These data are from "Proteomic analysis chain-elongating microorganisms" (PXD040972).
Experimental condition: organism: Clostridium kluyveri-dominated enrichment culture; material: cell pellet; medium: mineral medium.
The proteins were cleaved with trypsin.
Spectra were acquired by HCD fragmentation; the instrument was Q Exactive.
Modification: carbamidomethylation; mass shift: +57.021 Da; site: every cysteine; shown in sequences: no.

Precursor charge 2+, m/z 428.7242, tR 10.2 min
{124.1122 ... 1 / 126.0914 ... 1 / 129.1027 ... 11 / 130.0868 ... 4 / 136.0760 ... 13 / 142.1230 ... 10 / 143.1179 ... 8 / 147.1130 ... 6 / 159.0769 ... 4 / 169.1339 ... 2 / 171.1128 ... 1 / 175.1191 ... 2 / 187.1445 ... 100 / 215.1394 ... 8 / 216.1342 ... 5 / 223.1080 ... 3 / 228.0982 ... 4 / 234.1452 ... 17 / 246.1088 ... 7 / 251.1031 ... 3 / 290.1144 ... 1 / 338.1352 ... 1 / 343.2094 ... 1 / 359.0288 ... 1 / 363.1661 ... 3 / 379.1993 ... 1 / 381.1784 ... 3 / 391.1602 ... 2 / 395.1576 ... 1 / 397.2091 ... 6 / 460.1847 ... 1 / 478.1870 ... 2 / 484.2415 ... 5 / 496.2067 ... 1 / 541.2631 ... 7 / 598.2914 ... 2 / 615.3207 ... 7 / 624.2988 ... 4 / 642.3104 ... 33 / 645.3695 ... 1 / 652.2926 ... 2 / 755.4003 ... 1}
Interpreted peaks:
147.1130	y_1
234.1452	y_2
397.2091	y_3
484.2415	y_4
541.2631	y_5
642.3104	y_6
755.4003	y_7
215.1394	b_2
129.1027	y_1-H2O
130.0868	y_1-NH3
216.1342	y_2-H2O
379.1993	y_3-H2O
624.2988	y_6-H2O
187.1445	a_2
159.0769	int TG
223.1080	int SY-CO
228.0982	int TGS-H2O
246.1088	int TGS
251.1031	int SY
338.1352	int SYS
395.1576	int GSYS
136.0760	imm Y
Sequences that fit:
- TITGSYSK 0.99
PTMs: none; Chemical formula: C37H61N9O14; Bonds covered: 7 of 7; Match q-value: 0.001; Residues the ladder does not order: none